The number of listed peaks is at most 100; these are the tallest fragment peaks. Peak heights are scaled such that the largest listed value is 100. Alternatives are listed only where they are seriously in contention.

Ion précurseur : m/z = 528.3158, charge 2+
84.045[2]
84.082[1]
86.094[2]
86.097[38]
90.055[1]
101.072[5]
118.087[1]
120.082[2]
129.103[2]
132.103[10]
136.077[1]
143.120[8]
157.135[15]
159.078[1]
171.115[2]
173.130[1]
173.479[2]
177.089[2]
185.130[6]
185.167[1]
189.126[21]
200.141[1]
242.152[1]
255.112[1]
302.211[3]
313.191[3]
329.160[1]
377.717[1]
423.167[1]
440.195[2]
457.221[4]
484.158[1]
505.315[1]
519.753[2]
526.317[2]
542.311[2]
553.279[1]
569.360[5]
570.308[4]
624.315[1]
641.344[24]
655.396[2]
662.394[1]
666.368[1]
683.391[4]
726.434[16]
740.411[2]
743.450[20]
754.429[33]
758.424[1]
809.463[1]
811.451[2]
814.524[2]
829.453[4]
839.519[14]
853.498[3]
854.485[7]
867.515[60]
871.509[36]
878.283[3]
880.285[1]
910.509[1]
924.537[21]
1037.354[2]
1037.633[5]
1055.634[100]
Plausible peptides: {"ALQGRDIIGL": "very high, 99%"}
Formula: C46H82N14O14
Theoretical neutral mass: 1054.6135 Da
Error: +3.4 ppm
Cleavages seen: 7 of 9
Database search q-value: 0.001
Source protein: Probable ATP-dependent RNA helicase DDX47 (DDX47, Q9H0S4)
Position in protein: 58-67
Measured neutral mass: 1054.617 Da
Stretches of unproven order: A1-L2, G4-R5
Ion assignments:
132.10 y1
189.13 y2
302.21 y3
743.45 y7
871.51 y8
185.13 b2
313.19 b3
526.32 b5
641.34 b6
754.43 b7
377.72 b7^2
867.52 b8
924.54 b9
171.12 y2-H2O
853.50 y8-H2O
854.49 y8-NH3
624.32 b6-NH3
157.14 a2
726.43 a7
839.52 a8
1055.63 precursor
242.15 internal-LQ
329.16 internal-GRD
457.22 internal-QGRD
84.05 Imm-Q-NH3
86.10 Imm-L/I
101.07 Imm-Q

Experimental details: Species of origin: Homo sapiens. Experimental condition: run type: fraction series; strain: SK-N-MC expressing HLA-A*02:01; material: cells; health: Ewing sarcoma; treatment: untreated; extract: HLA class I peptides (bb7.2 immunoprecipitation); fraction: 4. Data were acquired on peptides that had not been treated with a protease. Tandem mass spectra were obtained on Orbitrap Fusion.